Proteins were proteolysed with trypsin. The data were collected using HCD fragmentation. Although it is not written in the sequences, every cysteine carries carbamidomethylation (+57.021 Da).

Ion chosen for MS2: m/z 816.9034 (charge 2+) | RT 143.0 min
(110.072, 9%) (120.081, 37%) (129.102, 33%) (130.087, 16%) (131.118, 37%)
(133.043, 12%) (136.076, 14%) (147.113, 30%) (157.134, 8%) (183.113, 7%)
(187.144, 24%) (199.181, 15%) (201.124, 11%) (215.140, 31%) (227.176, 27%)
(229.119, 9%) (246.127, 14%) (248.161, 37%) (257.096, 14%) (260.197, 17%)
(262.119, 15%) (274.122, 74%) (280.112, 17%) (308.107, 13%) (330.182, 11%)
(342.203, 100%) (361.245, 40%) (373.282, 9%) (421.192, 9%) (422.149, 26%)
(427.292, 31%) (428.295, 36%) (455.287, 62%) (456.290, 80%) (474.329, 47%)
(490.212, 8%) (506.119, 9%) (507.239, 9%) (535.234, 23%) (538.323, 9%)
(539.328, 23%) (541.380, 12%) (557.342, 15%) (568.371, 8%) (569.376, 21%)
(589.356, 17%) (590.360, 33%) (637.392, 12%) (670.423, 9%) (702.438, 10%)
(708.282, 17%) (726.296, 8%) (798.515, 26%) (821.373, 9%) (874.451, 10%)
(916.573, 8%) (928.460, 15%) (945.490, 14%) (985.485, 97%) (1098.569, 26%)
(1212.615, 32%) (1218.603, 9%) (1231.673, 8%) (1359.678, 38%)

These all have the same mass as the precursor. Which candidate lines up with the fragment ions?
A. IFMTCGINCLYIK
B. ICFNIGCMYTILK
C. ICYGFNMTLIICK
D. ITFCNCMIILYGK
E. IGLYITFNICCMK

Candidate B. Matching b and y ions: 2 for A, 13 for B, 3 for C, 2 for D and 1 for E.

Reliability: 99%
Fragment ions: 120.08 [immonium F], 129.10 [y1-H2O], 130.09 [y1-NH3], 133.04 [immonium C(cam)], 136.08 [immonium Y], 147.11 [y1], 246.13 [a2], 260.20 [y2], 274.12 [b2], 373.28 [y3], 421.19 [b3], 422.15 [int. CFN], 474.33 [y4], 507.24 [a4], 535.23 [b4], 637.39 [y5], 928.46 [y7], 985.49 [y8], 1098.57 [y9], 1212.62 [y10], 1359.68 [y11]